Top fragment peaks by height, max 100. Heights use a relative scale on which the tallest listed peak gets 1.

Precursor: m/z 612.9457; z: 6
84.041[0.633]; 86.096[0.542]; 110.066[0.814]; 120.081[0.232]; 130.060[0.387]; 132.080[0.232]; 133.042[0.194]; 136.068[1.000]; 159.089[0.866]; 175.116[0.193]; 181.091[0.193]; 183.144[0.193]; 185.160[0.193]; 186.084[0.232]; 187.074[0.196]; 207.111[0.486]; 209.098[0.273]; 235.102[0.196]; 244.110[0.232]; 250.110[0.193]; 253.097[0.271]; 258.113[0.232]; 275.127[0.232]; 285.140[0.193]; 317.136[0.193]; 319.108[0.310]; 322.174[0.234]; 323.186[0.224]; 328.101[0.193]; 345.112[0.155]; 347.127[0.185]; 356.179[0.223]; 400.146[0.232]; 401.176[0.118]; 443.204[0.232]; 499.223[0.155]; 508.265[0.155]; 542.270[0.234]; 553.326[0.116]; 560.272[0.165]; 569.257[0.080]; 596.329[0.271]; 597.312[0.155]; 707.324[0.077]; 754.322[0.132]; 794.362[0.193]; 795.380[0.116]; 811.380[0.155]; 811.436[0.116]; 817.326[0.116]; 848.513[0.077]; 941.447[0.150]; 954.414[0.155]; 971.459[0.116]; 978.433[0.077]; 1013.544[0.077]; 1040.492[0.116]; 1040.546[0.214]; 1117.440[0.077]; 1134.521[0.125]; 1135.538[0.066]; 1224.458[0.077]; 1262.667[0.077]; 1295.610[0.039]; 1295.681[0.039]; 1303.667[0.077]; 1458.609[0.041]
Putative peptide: AYAHVHDFVWC(+57.02)QEEPLNQGAWYC(+57.02)SQHHFR - 0.90
PTMs: carbamidomethylation on C11 and carbamidomethylation on C23
Monoisotopic mass: 3671.6000 Da
Bonds covered: 11 of 28
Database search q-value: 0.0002
Residues the ladder does not order: A1-Y2, A3-H4, H6-D7, W10-W21, S24-Q25, H26-F28
Ions assigned:
| m/z | ion |
|---|---|
| 86.096 | immonium L/I |
| 120.081 | immonium F |
| 133.042 | immonium C(cam) |
| 159.089 | immonium W |
| 175.116 | y1 |
| 207.111 | a2 |
| 235.102 | b2 |
| 443.204 | b4 |
| 499.223 | int. VHDF |
| 542.270 | b5 |
| 596.329 | y4 |
| 707.324 | y5-NH3 |
| 794.362 | b7 |
| 811.380 | y6 |
| 941.447 | b8 |
| 954.414 | y7-NH3 |
| 971.459 | y7 |
| 1040.492 | b9 |
| 1117.440 | y8-NH3 |
| 1134.521 | y8 |
| 1135.538 | y18-NH3²⁺ |

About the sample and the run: Digestion of the proteins employed trypsin.